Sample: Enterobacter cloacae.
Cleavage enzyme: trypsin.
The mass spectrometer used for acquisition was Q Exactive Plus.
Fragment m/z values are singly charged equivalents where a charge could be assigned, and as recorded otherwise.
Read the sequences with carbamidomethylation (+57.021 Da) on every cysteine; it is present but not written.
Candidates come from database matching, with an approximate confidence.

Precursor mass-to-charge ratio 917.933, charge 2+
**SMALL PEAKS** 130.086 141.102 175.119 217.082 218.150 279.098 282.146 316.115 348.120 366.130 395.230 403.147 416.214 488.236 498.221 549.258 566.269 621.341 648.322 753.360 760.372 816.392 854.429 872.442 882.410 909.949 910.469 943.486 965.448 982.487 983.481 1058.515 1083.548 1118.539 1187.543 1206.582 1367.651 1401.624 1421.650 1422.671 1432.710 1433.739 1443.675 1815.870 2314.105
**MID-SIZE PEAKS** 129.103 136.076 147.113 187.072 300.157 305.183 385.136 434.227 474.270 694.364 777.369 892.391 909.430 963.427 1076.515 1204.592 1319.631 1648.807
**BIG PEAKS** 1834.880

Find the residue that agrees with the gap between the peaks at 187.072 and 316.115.
The step is 129.043; glutamate (E) has residue mass 129.043 and matches it.

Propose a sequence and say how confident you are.
ADESIDKLADEVDESAK
ID confidence: 99%

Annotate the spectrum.
129.103 [y1-H2O]; 130.086 [y1-NH3]; 147.113 [y1]; 187.072 [b2]; 217.082 [internal-ES]; 218.150 [y2]; 300.157 [internal-LAD]; 305.183 [y3]; 316.115 [b3]; 385.136 [b4-H2O]; 403.147 [b4]; 416.214 [y4-H2O]; 434.227 [y4]; 498.221 [b5-H2O]; 549.258 [y5]; 648.322 [y6]; 760.372 [y14 2+]; 777.369 [y7]; 816.392 [y15-NH3 2+]; 854.429 [b8-H2O]; 872.442 [b8]; 882.410 [y16 2+]; 892.391 [y8]; 909.430 [parent-NH3 2+]; 943.486 [b9]; 963.427 [y9]; 1058.515 [b10]; 1076.515 [y10]; 1187.543 [b11]; 1204.592 [y11]; 1319.631 [y12]; 1401.624 [b13]; 1432.710 [y13]; 1648.807 [y15]; 1834.880 [parent]